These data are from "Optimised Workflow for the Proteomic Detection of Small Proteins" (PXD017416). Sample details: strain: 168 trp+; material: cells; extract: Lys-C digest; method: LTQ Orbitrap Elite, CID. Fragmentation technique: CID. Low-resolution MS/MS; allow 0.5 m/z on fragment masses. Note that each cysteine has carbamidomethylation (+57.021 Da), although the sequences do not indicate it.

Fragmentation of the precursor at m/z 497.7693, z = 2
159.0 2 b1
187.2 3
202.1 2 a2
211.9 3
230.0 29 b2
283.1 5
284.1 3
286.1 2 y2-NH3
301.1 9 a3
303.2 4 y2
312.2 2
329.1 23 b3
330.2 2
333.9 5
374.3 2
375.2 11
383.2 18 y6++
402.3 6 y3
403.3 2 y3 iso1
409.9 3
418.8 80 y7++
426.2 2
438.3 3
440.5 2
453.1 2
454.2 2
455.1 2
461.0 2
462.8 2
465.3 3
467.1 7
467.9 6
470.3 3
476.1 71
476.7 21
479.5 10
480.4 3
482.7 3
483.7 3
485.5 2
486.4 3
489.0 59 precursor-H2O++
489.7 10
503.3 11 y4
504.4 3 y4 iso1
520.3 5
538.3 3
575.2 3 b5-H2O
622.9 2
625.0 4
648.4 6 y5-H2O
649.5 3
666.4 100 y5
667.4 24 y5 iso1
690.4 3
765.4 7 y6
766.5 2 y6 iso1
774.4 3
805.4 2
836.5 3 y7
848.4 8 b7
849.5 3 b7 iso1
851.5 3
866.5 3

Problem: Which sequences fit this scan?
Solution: {"[+43.0058]-DAVYTVRK": 0.85}

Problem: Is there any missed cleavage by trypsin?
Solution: Cleavage was missed after R7, for a total of 1.

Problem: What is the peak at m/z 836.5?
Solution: Ion y7 is the peak at m/z 836.5: the last 7 residues (AVYTVRK), charge 1+.